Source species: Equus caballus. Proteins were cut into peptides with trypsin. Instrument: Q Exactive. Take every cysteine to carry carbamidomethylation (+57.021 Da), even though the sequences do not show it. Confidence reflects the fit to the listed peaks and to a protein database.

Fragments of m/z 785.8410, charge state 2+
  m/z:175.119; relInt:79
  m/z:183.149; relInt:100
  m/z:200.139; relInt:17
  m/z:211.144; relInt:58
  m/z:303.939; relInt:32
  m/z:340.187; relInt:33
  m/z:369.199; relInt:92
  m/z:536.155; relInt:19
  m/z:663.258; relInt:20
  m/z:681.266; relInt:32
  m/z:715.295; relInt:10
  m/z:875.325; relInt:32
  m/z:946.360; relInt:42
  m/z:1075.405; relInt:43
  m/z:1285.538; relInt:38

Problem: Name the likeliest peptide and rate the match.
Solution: ADVPLEACCADGHR 99%

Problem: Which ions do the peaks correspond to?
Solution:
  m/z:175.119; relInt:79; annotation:y1
  m/z:183.149; relInt:100; annotation:int(PL-28)
  m/z:200.139; relInt:17; annotation:?
  m/z:211.144; relInt:58; annotation:int(PL)
  m/z:303.939; relInt:32; annotation:?
  m/z:340.187; relInt:33; annotation:int(PLE)
  m/z:369.199; relInt:92; annotation:y3
  m/z:536.155; relInt:19; annotation:?
  m/z:663.258; relInt:20; annotation:?
  m/z:681.266; relInt:32; annotation:?
  m/z:715.295; relInt:10; annotation:y6
  m/z:875.325; relInt:32; annotation:y7
  m/z:946.360; relInt:42; annotation:y8
  m/z:1075.405; relInt:43; annotation:y9
  m/z:1285.538; relInt:38; annotation:y11

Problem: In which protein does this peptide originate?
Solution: Fibulin-1 (FBLN1, A0A3Q2GXX5), residues 28 to 41.